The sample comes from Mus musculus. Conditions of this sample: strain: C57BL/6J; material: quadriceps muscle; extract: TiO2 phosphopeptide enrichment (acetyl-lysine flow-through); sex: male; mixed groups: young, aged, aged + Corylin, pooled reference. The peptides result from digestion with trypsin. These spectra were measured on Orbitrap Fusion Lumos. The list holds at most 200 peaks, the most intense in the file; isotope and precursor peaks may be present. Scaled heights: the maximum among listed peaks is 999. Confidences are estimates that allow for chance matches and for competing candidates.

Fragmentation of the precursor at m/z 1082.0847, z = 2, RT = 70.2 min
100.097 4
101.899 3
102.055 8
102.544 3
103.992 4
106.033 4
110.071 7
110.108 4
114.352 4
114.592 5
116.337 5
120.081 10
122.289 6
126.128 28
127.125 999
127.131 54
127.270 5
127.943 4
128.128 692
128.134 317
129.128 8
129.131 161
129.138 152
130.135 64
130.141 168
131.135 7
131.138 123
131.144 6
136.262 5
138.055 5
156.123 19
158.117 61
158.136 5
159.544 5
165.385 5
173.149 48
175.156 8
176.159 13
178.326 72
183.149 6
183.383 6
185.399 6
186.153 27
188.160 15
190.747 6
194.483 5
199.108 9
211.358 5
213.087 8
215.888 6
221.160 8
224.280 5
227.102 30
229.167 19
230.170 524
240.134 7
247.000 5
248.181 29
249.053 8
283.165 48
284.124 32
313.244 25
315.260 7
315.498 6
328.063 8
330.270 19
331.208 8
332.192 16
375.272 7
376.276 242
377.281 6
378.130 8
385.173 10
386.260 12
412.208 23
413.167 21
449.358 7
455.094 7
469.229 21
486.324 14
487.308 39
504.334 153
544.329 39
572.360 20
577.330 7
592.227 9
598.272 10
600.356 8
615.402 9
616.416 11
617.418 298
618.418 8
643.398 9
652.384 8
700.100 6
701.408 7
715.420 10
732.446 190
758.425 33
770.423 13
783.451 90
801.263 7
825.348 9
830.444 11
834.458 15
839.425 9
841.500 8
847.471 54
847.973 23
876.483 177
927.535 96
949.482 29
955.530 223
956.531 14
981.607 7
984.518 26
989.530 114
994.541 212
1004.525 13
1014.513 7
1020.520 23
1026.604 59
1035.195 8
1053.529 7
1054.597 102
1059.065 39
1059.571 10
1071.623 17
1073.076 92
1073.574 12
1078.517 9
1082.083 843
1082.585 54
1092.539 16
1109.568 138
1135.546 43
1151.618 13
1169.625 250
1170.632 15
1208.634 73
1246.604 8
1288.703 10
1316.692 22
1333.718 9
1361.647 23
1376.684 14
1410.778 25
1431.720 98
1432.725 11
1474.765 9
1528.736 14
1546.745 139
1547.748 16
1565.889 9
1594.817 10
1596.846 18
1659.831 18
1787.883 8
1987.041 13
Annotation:
y1 376.276
y2 504.334
y3 617.418
y4 732.446
y5 847.471
y6 994.541
y7 1109.568
y8 1208.634
y11 1594.817
b6 955.530
b7 1054.597
b8 1169.625
b9 1316.692
b10 1431.720
b11 1546.745
b12 1659.831
b13 1787.883
y2-H2O 486.324
y2-NH3 487.308
y4-NH3 715.420
y5-NH3 830.444
y7-NH3 1092.539
b8-H2O 1151.618
b11-H2O 1528.736
a1 315.260
a6 927.535
a7 1026.604
a9 1288.703
precursor-H2O(2+) 1073.076
precursor(2+) 1082.083
int PE-CO 199.108
int PE 227.102
int PEG 284.124
int DFD 378.130
int PEGE 413.167
immonium E 102.055
immonium F 120.081
tag ion 230.170
reporter 126.128
reporter 127.125
reporter 127.131
reporter 128.128
reporter 128.134
reporter 129.128
reporter 129.131
reporter 129.138
reporter 130.135
reporter 130.141
reporter 131.135
reporter 131.138
reporter 131.144
y1 isotope 377.281
y3 isotope 618.418
b6 isotope 956.531
precursor-H2O(2+) isotope 1073.574
precursor(2+) isotope 1082.585
b8 isotope 1170.632
b10 isotope 1432.725
b11 isotope 1547.748
Peptide call: (tmt)-IPEGEK(lac)VDFDDIQK(tmt)
Reliability: 75%
Could also be: another sequence or form (prob. 25%)
Observed mass: 2162.155 Da